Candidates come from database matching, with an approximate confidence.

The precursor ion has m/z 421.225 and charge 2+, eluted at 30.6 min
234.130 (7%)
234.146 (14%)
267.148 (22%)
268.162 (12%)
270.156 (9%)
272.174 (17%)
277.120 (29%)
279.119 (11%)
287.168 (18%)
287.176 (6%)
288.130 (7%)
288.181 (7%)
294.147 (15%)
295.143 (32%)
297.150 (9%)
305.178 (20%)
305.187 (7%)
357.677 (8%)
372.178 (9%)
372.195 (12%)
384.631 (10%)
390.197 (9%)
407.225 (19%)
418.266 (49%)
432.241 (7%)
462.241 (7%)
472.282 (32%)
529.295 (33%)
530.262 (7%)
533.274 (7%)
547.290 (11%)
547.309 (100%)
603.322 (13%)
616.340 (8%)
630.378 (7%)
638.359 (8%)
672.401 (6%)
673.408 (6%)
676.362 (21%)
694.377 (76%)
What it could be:
- FFEIASK (99%)
PTMs: none
Calculated monoisotopic mass: 840.4382 Da
Bond coverage: 5 of 6
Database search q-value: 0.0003
Source protein: 3-hydroxyisobutyrate dehydrogenase (CCNA_01416, A0A0H3C9B4)
Position in protein: 200-206
Protein's organism: Caulobacter vibrioides
Peak labels:
234.130 (7%) [?]
234.146 (14%) [y2]
267.148 (22%) [a2]
268.162 (12%) [?]
270.156 (9%) [?]
272.174 (17%) [?]
277.120 (29%) [int(FE)]
279.119 (11%) [?]
287.168 (18%) [y3-H2O]
287.176 (6%) [?]
288.130 (7%) [?]
288.181 (7%) [?]
294.147 (15%) [?]
295.143 (32%) [b2]
297.150 (9%) [?]
305.178 (20%) [y3]
305.187 (7%) [?]
357.677 (8%) [?]
372.178 (9%) [?]
372.195 (12%) [?]
384.631 (10%) [?]
390.197 (9%) [?]
407.225 (19%) [?]
418.266 (49%) [y4]
432.241 (7%) [?]
462.241 (7%) [?]
472.282 (32%) [?]
529.295 (33%) [y5-H2O]
530.262 (7%) [?]
533.274 (7%) [?]
547.290 (11%) [?]
547.309 (100%) [y5]
603.322 (13%) [?]
616.340 (8%) [?]
630.378 (7%) [?]
638.359 (8%) [?]
672.401 (6%) [?]
673.408 (6%) [?]
676.362 (21%) [y6-H2O]
694.377 (76%) [y6]

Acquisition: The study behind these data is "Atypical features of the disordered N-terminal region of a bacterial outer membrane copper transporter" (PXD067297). Origin (species): Caulobacter vibrioides NA1000. The sample: strain: NA1000; medium: PYE. The digesting enzyme was trypsin. Measurements were performed with timsTOF Pro as the instrument.